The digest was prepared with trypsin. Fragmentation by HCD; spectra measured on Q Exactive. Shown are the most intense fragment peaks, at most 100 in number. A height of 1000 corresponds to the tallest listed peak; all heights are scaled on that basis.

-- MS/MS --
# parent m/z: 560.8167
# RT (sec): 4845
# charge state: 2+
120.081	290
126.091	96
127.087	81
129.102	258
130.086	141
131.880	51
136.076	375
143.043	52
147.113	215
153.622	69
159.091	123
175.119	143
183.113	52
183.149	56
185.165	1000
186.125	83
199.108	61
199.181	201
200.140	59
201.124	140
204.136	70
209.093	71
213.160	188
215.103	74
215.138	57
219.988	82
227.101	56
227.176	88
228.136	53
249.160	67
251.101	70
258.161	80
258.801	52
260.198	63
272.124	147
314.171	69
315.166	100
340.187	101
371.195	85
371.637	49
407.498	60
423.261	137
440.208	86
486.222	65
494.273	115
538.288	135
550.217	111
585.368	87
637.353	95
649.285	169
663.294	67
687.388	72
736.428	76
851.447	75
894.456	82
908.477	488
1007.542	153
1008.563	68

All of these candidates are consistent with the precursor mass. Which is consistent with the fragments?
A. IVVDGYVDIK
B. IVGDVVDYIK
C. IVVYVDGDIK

Candidate B, IVGDVVDYIK. Ion types: b and y; matched: 6 for A, 10 for B and 5 for C.

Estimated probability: 0.99
Identified fragments:
| m/z | ion |
|---|---|
| 147.113 | y1 |
| 260.198 | y2 |
| 423.261 | y3 |
| 538.288 | y4 |
| 637.353 | y5 |
| 736.428 | y6 |
| 851.447 | y7 |
| 908.477 | y8 |
| 1007.542 | y9 |
| 213.160 | b2 |
| 129.102 | y1-18 |
| 130.086 | y1-17 |
| 185.165 | a2 |
| 215.103 | int(DV) |
| 272.124 | int(VGD) |
| 314.171 | int(DVV) |
| 371.195 | int(VGDV) |
| 136.076 | imm Y |